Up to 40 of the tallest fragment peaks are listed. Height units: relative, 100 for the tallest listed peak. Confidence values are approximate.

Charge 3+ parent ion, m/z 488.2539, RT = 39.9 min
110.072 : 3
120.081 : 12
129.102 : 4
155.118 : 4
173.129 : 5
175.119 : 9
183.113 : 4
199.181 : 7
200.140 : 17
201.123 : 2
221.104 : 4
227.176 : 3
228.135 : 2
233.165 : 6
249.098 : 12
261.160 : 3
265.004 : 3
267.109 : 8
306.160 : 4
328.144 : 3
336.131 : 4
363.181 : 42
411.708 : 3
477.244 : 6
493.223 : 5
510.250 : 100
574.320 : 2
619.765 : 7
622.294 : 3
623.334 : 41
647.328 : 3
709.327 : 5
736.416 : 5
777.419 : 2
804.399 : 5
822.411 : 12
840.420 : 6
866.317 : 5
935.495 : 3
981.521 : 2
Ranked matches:
#1 EHSKSASLLFGMR - 99%
Calculated monoisotopic mass: 1461.7398 Da
Share of listed intensity explained: 82%
Organism: Homo sapiens
Neutral mass: 1461.740 Da
Order taken from the database: E1-H2, S3-K4, S5-S7
Fragment annotation:
110.07	immonium H
120.08	immonium F
173.13	int(SL-CO)
175.12	y1
183.11	int(SL-H2O)
199.18	int(LL-CO)
201.12	int(SL)
227.18	int(LL)
233.17	int(LF-CO)
249.10	b2-H2O
261.16	int(LF)
267.11	b2
306.16	y2
336.13	b3-H2O
363.18	y3
411.71	b8-H2O++
493.22	y4-NH3
510.25	y4
622.29	b6-H2O
623.33	y5
709.33	b7-H2O
736.42	y6
822.41	b8-H2O
840.42	b8
935.50	b9-H2O
981.52	y9

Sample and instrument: The sample comes from Homo sapiens. Digest: trypsin. Fragmentation by HCD.